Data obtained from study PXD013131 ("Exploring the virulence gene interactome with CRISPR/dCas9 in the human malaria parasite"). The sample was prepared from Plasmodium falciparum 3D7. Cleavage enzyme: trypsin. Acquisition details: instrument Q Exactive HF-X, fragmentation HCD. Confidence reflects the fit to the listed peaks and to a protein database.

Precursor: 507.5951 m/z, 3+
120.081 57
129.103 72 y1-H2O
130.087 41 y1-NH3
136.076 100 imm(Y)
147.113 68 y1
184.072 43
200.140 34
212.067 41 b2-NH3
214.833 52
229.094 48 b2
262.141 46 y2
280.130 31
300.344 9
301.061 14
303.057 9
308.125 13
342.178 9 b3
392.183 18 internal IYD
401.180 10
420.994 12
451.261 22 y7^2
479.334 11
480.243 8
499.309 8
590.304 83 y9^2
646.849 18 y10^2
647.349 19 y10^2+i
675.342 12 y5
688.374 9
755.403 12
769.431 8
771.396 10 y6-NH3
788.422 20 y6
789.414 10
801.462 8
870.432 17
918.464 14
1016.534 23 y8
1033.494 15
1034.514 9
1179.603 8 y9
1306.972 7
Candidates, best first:
#1 NNIYDILRQEDK | 0.99
PTMs: none
Molecular formula: C65H105N19O23
Monoisotopic mass: 1519.7631 Da
Intensity explained: 61%
Backbone bonds with an ion: 8 of 11
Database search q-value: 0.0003
Source protein: Uncharacterized protein (PF3D7_1026000, Q8IJE1)
Residues: 5-16
Organism: Plasmodium falciparum
Neutral mass: 1519.763 Da